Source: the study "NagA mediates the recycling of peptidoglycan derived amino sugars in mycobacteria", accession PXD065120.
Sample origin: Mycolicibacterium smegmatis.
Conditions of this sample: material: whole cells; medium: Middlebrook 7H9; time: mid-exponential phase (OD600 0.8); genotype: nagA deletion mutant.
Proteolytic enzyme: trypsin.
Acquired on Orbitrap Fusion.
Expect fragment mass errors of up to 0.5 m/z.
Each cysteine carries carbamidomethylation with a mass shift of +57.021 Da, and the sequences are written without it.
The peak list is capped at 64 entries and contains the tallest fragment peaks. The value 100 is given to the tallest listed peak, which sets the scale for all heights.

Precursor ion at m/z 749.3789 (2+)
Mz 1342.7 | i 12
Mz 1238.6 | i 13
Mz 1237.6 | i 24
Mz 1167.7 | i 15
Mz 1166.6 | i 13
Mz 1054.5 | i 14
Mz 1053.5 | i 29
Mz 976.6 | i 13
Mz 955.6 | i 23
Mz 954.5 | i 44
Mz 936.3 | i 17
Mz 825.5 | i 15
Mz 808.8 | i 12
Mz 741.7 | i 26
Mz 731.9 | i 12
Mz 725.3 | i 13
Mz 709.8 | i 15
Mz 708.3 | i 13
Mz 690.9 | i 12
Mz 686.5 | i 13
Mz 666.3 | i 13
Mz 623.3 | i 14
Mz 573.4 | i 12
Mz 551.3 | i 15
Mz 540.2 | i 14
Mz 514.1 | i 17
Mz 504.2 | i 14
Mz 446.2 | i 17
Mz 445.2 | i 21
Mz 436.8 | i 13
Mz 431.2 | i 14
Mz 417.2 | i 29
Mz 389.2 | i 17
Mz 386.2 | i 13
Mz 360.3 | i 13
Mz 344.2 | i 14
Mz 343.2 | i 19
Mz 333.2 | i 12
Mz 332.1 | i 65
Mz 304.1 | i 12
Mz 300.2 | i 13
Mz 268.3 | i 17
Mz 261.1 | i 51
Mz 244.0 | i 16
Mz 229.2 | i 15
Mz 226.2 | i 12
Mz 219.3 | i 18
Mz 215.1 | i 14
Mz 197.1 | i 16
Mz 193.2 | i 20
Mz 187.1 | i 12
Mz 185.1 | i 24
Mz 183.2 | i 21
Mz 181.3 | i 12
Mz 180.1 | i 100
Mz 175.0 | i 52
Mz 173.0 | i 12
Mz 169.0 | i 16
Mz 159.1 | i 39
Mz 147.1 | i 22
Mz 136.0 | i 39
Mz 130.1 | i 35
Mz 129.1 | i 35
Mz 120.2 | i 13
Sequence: LM(+15.99)ALVEYSADEIK, probability 0.99
Chemical formula: C66H108N14O23S
Calculated monoisotopic mass: 1496.7432 Da
Cleavages seen: 8 of 12
Observed mass: 1496.743 Da
Stretches of unproven order: L1-M2, Y7-A9, E11-I12
Peak labels: 147.1: y1 +K; 389.2: y3 +EI; 504.2: y4 +D; 825.5: y7 +YSA; 954.5: y8 +E; 1053.5: y9 +V; 1166.6: y10 +L; 1237.6: y11 +A; 261.1: b2 +LM(+15.99); 332.1: b3 +A; 445.2: b4 +L; 129.1: y1-H2O; 130.1: y1-NH3; 304.1: a3; 417.2: a4; 136.0: imm Y; 955.6: y8 13C; 1054.5: y9 13C